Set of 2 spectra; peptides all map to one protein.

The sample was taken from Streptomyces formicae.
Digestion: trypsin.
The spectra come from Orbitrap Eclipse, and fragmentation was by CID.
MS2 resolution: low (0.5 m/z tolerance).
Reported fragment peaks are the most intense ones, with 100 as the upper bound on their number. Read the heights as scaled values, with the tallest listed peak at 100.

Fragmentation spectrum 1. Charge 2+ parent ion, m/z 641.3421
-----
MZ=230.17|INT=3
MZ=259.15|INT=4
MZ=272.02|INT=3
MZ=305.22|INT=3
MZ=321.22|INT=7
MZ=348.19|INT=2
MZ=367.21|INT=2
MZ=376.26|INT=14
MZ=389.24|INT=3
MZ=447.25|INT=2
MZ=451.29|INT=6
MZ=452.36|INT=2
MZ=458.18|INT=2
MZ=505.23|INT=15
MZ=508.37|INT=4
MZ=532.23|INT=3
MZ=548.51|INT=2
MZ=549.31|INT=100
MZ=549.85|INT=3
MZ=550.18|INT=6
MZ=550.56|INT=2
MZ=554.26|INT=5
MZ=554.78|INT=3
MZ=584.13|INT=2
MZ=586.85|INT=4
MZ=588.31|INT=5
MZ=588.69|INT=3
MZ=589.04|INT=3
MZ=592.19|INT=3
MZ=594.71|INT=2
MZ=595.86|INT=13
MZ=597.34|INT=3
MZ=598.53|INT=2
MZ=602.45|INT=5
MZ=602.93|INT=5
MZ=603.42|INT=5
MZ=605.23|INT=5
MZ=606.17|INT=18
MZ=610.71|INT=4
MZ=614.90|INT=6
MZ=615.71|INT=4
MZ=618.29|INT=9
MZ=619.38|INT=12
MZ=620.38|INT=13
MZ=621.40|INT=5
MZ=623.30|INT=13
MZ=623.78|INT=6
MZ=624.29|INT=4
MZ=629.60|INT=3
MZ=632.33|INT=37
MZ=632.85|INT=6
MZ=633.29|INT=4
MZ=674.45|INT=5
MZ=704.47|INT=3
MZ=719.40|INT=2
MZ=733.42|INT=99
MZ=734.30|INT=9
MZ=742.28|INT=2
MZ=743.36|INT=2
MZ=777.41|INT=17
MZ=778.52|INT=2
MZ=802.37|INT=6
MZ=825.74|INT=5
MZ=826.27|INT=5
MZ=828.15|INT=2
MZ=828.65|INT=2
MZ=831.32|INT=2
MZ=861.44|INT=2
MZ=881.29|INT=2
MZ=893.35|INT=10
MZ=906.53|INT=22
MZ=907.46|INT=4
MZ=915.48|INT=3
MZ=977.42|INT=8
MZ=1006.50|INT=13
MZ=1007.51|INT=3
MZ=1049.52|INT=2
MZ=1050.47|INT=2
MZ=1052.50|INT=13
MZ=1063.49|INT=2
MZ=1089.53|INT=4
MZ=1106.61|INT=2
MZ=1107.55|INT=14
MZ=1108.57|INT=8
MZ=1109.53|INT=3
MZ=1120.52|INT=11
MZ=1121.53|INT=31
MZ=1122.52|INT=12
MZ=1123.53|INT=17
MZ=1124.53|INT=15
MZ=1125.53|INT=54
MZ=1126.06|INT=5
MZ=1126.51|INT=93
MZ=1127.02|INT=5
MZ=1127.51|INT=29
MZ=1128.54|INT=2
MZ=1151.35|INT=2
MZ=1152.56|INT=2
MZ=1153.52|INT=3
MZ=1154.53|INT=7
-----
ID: (+304.21)-AELDC(+57.02)LTR - 0.99
Peak labels:
389.24,y3
549.31,y4
777.41,y6
906.53,y7
376.26,b1
505.23,b2
618.29,b3
733.42,b4
893.35,b5
1006.50,b6
1107.55,b7
259.15,y2-NH3
532.23,y4-NH3
1089.53,b7-H2O
632.33,prec-H2O++
734.30,b4 isotope
778.52,y6 isotope
907.46,y7 isotope
1007.51,b6 isotope
1108.57,b7 isotope

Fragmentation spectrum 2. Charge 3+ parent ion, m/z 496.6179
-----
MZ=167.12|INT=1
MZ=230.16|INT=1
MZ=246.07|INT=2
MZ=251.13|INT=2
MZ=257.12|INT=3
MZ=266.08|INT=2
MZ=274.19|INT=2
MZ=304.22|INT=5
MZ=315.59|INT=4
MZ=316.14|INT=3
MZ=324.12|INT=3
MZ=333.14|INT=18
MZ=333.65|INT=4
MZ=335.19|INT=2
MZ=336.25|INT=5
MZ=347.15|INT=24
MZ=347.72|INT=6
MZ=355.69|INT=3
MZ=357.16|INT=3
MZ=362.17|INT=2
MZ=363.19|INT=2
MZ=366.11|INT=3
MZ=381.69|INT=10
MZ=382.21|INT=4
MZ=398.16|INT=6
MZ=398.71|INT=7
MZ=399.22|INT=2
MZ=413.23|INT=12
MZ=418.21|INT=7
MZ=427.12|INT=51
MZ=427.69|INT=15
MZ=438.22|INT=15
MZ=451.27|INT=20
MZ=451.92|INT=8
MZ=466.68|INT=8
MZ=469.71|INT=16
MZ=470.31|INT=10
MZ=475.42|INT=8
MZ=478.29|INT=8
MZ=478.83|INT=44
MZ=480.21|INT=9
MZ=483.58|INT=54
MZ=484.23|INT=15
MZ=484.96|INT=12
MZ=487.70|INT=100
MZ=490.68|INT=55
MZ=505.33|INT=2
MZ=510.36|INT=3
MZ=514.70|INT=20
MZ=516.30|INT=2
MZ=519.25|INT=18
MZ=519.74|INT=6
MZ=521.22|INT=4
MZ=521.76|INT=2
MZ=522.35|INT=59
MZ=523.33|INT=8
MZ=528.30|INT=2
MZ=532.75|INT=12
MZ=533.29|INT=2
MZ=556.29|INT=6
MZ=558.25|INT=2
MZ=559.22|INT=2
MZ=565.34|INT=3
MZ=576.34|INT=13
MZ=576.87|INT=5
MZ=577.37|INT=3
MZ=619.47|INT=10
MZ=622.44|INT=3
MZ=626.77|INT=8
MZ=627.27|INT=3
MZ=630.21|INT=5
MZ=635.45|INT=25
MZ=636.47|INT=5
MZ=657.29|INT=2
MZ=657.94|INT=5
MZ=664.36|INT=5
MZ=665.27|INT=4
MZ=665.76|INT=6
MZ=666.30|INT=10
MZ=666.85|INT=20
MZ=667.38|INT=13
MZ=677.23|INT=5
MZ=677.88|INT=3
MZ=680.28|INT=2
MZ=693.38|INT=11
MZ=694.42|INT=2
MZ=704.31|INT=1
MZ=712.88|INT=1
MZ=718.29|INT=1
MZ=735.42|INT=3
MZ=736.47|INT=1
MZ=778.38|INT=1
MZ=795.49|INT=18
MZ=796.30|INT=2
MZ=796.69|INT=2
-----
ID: (+304.21)-GHGHC(+57.02)IAK(+304.21) - 0.99
Peak labels:
451.27,y1
522.35,y2
635.45,y3
795.49,y4
362.17,b1
556.29,b3
693.38,b4
347.15,b4++
427.12,b5++
483.58,b6++
519.25,b7++
490.68,prec-H2O+++
523.33,y2 isotope
636.47,y3 isotope
694.42,b4 isotope
796.30,y4 isotope

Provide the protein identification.
Acetoin dehydrogenase E1 component alpha-subunit (KY5_1919c, A0A291Q633).

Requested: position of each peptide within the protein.
GHGHCIAK (81-88), AELDCLTR (275-282).

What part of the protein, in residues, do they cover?
5% of the sequence (16 out of 336 residues).